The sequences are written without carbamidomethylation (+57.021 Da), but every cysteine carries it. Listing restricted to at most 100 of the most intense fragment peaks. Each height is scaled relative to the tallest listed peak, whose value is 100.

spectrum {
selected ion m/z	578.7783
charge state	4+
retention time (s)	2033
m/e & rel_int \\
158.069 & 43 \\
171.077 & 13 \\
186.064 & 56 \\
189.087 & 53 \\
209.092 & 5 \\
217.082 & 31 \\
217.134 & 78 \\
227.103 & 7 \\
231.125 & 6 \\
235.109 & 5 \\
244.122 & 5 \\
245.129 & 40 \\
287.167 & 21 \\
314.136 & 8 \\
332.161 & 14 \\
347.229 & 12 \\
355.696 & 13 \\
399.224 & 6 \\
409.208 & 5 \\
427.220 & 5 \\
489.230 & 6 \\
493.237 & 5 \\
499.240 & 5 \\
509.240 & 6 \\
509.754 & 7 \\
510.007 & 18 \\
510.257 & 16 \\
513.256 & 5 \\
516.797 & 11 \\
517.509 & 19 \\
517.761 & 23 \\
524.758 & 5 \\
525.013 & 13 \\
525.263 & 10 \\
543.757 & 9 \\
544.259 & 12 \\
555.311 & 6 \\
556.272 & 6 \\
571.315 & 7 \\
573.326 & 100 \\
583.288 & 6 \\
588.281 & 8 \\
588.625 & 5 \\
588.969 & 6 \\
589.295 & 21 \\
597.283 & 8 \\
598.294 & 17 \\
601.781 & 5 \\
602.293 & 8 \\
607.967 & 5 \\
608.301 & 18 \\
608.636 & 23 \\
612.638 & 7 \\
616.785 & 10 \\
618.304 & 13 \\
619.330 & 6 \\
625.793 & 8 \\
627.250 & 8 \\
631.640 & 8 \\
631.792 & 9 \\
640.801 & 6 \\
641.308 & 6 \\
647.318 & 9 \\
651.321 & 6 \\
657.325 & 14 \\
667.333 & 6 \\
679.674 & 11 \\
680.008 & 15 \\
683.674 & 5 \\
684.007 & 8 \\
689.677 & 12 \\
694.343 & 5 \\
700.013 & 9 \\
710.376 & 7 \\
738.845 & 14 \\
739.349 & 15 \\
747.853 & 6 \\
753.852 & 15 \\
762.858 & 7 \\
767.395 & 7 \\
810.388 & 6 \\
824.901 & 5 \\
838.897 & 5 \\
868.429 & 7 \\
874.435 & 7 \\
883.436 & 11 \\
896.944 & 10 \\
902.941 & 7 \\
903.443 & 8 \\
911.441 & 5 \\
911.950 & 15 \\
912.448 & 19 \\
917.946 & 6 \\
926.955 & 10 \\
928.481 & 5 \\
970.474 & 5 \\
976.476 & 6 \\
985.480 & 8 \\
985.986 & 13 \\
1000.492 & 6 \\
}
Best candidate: SEPFSPSLRPEPPKHPESIK plus an iron(III) ion in place of three protons (+52.911 Da), site not determined (confidence 40%)
Precursor neutral mass: 2311.084 Da
Interpreted peaks:
y3	347.229
y5	573.326
y5²⁺	287.167
y6²⁺	355.696
y9²⁺	516.797
y18⁴⁺	524.758
b2	217.082
b3	314.136
y5-H2O	555.311
y16-NH3²⁺	917.946
a2	189.087
internal PFS	332.161
internal PESI	427.220
y18⁴⁺+i	525.013
y18⁴⁺+2i	525.263

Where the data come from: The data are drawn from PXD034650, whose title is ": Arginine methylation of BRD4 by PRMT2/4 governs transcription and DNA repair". The sample comes from Homo sapiens. The study asks how PRMT2/4-mediated arginine methylation regulates BRD4 in transcription and DNA repair. Myc-BRD4 expressed in HEK293T cells was immunoprecipitated, gel-separated and digested to map arginine methylation sites by LC-MS/MS. The sample: strain: HEK293T; material: Myc-BRD4 immunoprecipitate gel band; genotype: overexpression of Myc-BRD4. The digestion used trypsin. Acquisition details: instrument Orbitrap Fusion Lumos, fragmentation HCD.